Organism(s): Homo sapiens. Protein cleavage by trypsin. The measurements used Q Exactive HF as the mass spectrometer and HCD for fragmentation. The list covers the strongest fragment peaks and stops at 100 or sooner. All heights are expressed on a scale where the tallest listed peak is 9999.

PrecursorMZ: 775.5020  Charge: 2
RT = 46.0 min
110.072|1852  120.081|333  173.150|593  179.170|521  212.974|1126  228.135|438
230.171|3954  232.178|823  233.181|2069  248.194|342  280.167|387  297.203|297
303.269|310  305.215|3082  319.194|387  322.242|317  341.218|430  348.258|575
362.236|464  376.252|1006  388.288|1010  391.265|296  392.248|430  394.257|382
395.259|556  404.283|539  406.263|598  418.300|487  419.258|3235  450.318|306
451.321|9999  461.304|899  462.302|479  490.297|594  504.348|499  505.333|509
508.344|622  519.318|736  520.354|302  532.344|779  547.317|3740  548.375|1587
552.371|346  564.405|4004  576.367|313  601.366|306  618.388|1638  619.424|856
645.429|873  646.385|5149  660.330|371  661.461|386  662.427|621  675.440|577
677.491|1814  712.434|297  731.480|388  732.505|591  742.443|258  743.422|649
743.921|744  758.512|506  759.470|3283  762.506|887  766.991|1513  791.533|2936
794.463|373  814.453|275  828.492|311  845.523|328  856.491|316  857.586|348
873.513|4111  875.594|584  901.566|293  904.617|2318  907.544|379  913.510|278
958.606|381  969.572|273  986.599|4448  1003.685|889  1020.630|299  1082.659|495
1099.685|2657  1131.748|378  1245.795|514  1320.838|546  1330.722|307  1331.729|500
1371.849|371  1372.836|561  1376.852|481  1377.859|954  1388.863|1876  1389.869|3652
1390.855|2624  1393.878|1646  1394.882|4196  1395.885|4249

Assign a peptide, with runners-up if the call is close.
[TMTpro]-NQVLNLIK[TMTpro] (prob. 0.99)

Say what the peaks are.
int. QV 228.135
intact tag 305.215
int. QVL 341.218
a1 391.265
b1 419.258
y1 451.321
a2 519.318
b2 547.317
y2 564.405
a3 618.388
b3 646.385
y3 677.491
a4 731.480
b4-NH3 742.443
b4 759.470
precursor-NH3++ 766.991
y4 791.533
a5 845.523
b5-NH3 856.491
b5 873.513
y5 904.617
a6 958.606
b6-NH3 969.572
b6 986.599
y6 1003.685
b7-NH3 1082.659
b7 1099.685
y7 1131.748